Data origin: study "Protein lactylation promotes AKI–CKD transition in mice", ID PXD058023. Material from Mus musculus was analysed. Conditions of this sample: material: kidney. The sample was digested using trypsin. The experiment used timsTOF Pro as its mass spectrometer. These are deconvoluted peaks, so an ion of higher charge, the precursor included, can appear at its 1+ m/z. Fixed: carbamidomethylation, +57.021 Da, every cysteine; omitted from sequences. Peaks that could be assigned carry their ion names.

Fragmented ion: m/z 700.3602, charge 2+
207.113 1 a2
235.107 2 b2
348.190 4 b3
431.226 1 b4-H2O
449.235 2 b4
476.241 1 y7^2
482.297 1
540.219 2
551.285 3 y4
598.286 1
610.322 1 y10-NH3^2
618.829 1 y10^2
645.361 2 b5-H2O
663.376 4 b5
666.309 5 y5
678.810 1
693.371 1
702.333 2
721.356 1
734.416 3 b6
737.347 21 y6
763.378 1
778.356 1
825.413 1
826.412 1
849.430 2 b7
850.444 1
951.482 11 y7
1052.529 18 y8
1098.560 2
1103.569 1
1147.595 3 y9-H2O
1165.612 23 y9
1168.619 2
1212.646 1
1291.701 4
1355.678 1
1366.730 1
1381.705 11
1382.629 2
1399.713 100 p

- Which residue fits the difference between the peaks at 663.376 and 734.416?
  The interval measures 71.040 and matches alanine (A), residue mass 71.037.

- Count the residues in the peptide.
  Length: 11 residues.

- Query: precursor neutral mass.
  1398.706 Da, which is the difference m/z − 1.00728 multiplied by 2.

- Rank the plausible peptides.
  1. YALTK[+86.0368]ADFEQK 0.90

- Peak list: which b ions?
  b2, b3, b4, b5, b6 and b7.